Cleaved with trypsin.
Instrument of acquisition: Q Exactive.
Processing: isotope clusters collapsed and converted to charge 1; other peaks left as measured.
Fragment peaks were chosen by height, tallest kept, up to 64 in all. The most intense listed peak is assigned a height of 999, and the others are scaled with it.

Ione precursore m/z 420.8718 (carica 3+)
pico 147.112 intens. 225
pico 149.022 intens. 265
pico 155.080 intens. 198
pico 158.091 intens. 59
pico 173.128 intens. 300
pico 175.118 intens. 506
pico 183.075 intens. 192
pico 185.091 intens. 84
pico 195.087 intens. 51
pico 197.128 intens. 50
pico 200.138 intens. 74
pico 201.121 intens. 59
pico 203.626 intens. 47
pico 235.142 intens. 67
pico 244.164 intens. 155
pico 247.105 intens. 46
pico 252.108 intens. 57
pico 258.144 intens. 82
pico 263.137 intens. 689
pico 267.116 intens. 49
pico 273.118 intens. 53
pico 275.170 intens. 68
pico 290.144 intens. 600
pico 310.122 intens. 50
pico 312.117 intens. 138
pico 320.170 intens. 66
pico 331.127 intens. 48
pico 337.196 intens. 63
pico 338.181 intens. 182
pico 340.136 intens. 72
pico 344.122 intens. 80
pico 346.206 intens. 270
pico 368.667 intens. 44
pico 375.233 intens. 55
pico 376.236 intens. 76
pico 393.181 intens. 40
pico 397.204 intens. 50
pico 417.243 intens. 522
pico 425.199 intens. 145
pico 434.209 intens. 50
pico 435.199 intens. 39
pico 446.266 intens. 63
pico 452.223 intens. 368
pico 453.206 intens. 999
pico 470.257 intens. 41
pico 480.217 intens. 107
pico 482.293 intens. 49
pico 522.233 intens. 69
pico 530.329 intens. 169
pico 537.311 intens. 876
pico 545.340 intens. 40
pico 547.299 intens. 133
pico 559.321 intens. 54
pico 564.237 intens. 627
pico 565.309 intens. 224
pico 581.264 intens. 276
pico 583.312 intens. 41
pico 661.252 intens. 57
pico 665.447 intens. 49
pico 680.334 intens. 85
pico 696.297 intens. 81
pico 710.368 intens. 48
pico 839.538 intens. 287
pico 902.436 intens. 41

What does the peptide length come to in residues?
Residue count: 11.

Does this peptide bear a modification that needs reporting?
No modification to report.

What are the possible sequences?
SLHGGIDQYDR
Certainty: 0.99
Not ruled out: none

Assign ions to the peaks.
175.12: y1, 290.14: y2, 453.21: y3, 581.26: y4, 696.30: y5, 201.12: b2, 338.18: b3, 452.22: b5, 565.31: b6, 680.33: b7, 158.09: y1-NH3, 273.12: y2-NH3, 435.20: y3-H2O, 564.24: y4-NH3, 340.14: y5-NH3^2, 522.23: y9-NH3^2, 320.17: b3-H2O, 434.21: b5-H2O, 547.30: b6-H2O, 173.13: a2, 537.31: a6, 195.09: internal-HG, 252.11: internal-HGG

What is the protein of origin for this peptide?
Probable ATP-dependent RNA helicase DDX46 (DDX46, Q7L014), residues 648 to 658.

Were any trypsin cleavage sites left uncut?
None present.

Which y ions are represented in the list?
y1, y2, y3, y4 and y5.

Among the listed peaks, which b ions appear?
b2, b3, b5, b6 and b7.